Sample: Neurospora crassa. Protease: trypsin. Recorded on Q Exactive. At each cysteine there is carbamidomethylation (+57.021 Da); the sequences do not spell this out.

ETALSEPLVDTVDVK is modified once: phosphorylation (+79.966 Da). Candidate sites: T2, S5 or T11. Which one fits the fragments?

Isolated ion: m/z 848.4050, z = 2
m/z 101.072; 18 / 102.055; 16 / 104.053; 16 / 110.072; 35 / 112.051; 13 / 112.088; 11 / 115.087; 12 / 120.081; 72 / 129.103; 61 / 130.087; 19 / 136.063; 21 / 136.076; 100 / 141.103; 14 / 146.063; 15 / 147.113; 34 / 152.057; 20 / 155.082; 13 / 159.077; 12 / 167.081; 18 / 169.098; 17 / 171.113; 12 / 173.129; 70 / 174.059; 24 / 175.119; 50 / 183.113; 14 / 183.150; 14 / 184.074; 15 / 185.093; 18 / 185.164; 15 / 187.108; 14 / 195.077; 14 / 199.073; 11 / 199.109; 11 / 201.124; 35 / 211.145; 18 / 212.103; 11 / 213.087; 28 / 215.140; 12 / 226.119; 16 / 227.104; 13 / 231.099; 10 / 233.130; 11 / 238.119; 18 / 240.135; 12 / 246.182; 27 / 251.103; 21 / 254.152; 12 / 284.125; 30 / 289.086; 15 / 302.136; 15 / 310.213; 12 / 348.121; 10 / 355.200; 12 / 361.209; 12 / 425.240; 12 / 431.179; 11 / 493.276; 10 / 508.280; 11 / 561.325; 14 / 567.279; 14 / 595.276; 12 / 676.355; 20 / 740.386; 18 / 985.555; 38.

S5, not T2, is consistent with b2 at 231.099 and b3 at 302.136. Looking at y5 at 561.325, y6 at 676.355 and y9 at 985.555, the match is with S5, not with T11. The modification is on S5: ETALS[Phospho]EPLVDTVDVK.

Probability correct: 99%
Marked peaks: a1 102.055 | y1-H2O 129.103 | y1-NH3 130.087 | y1 147.113 | b2-H2O 213.087 | b2 231.099 | y2 246.182 | b3-H2O 284.125 | b3 302.136 | int(PLV) 310.213 | y3 361.209 | int(PLVD) 425.240 | int(DTVD) 431.179 | y9++ 493.276 | y5 561.325 | y6 676.355 | y9 985.555